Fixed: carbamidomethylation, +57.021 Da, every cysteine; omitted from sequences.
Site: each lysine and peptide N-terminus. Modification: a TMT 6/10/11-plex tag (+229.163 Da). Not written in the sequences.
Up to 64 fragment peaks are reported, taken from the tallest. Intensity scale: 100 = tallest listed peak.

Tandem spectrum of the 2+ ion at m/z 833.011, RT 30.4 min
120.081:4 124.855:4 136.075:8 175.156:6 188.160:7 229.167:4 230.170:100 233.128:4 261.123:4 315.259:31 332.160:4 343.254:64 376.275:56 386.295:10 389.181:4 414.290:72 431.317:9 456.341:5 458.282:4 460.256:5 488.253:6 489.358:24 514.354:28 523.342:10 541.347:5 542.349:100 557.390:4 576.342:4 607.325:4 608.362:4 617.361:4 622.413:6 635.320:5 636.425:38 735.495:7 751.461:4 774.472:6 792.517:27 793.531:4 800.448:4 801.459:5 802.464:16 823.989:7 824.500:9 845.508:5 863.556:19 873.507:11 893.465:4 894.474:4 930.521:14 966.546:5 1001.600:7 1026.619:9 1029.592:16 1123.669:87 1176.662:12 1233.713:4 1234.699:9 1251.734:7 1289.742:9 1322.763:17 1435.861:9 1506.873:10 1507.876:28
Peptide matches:
  LAQPYAGVFLK, near certain
Formula: C75[13C]8H131N15[15N]2O18
Monoisotopic mass: 1664.0067 Da
Matched intensity: 83%
Bonds covered: 10 of 10
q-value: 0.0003
Source protein: Lon protease homolog, mitochondrial (LONP1, A0A1D5NYJ2)
Residues: 140-150
Order not fixed by the main ion series: none
What each peak is:
120.081,imm F
136.075,imm Y
230.170,cleaved tag
233.128,internal PY-28
261.123,internal PY
315.259,a1
332.160,internal PYA
343.254,b1
376.275,y1
386.295,a2
389.181,internal QPY
414.290,b2
488.253,internal PYAGV
489.358,y2
514.354,a3
542.349,b3
635.320,internal PYAGVF
636.425,y3
735.495,y4
774.472,a5
792.517,y5
802.464,b5
824.500,precursor-17^2
845.508,a6
863.556,y6
873.507,b6
930.521,b7
1001.600,a8
1026.619,y7
1029.592,b8
1123.669,y8
1176.662,b9
1234.699,y9-17
1251.734,y9
1289.742,b10
1322.763,y10

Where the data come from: Source species: Gallus gallus. Conditions of this sample: strain: specific-pathogen-free chicken; material: bursa of Fabricius; fraction: 8. The proteins had been digested by trypsin. The instrument in this experiment was Q Exactive Plus; ions were fragmented by HCD.